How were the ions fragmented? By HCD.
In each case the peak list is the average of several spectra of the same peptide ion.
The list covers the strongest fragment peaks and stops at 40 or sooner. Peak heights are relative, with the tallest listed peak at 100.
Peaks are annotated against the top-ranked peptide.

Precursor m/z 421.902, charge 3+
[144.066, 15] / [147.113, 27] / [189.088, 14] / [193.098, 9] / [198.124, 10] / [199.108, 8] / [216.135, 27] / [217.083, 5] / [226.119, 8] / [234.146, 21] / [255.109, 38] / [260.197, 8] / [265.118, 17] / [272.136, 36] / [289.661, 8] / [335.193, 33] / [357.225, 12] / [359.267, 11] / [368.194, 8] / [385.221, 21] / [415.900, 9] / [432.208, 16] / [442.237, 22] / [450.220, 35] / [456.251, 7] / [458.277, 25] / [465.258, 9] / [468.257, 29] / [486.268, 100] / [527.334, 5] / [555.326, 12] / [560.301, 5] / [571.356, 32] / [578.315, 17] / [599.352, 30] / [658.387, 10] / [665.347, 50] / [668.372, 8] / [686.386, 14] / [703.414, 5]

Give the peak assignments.
147.113 [y1] | 189.088 [TS internal] | 216.135 [y2-H2O] | 217.083 [DT internal] | 234.146 [y2] | 255.109 [b2-NH3] | 272.136 [b2] | 289.661 [y5++] | 335.193 [y3] | 357.225 [a3] | 368.194 [b3-NH3] | 385.221 [b3] | 415.900 [precursor-H2O+++] | 432.208 [y4-H2O] | 450.220 [y4] | 456.251 [b8-H2O++] | 458.277 [a4] | 465.258 [b8++] | 468.257 [b4-H2O] | 486.268 [b4] | 560.301 [y5-H2O] | 571.356 [a5] | 578.315 [y5] | 599.352 [b5] | 658.387 [a6] | 665.347 [y6] | 668.372 [b6-H2O] | 686.386 [b6]

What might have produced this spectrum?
{"DRLTISKDTSK": "99%"}